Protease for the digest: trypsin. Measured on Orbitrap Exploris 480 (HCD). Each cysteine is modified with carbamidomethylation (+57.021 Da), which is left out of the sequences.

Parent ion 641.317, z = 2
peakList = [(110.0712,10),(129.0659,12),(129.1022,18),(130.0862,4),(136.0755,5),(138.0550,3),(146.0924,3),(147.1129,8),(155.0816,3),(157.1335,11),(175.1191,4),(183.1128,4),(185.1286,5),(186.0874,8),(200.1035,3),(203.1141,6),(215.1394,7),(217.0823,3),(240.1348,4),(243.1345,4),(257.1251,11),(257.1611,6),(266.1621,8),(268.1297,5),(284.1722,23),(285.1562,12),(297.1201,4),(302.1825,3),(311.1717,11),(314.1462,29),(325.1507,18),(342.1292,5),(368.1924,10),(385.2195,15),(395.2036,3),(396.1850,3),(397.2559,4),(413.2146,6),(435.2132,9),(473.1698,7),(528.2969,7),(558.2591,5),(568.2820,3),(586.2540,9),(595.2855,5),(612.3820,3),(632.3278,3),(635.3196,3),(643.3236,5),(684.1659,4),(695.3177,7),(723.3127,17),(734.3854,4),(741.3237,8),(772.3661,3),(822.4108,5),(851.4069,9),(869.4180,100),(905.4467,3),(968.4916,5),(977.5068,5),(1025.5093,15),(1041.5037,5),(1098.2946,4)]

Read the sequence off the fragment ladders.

For precursor m/z 641.317 and charge 2+: neutral mass 1280.619 Da.

Here is the y series, read from the C-terminus and starting from water plus a proton (19.018):
y1 147.1129: +128.0951 = K
y2 284.1722: +137.0593 = H
y3 397.2559: +113.0837 = L/I
y4 528.2969: +131.0410 = M
y5 643.3236: +115.0267 = D
y6 772.3661: +129.0425 = E
y7 869.4180: +97.0519 = P
y8 968.4916: +99.0736 = V
y9 1025.5093: +57.0177 = G
Whole peptide (MH+) minus the last y ion: 256.12 = perhaps Q + Q

b series, read from the N-terminus, beginning at a proton (1.007):
b ion 129.0659: +128.0586 = a gap, perhaps Q, or A + G
b ion 257.1251: +128.0592 = Q
b ion 314.1462: +57.0211 = G
b ion 413.2146: +99.0684 = V

Sequence with mass gaps: [128.0586 Da]QGVPEDMLHK. Each L may be isoleucine.

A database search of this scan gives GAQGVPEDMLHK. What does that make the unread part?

Gap 128.0586 -> GA (128.059)
Calculated mass 1280.618 Da; observed 1280.619 Da.

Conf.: 99%
Assignments: 110.0712 immonium H, 129.0659 b_2, 129.1022 y_1-H2O, 130.0862 y_1-NH3, 147.1129 y_1, 186.0874 QG internal, 200.1035 AQ internal, 257.1251 b_3, 266.1621 y_2-H2O, 284.1722 y_2, 285.1562 QGV internal, 297.1201 b_4-NH3, 314.1462 b_4, 342.1292 PED internal, 385.2195 a_5, 395.2036 b_5-H2O, 396.1850 b_5-NH3, 397.2559 y_3, 413.2146 b_5, 435.2132 y_7++, 473.1698 PEDM internal, 528.2969 y_4, 568.2820 y_10-H2O++, 586.2540 PEDML internal, 643.3236 y_5, 723.3127 PEDMLH internal, 772.3661 y_6, 851.4069 y_7-H2O, 869.4180 y_7, 968.4916 y_8, 1025.5093 y_9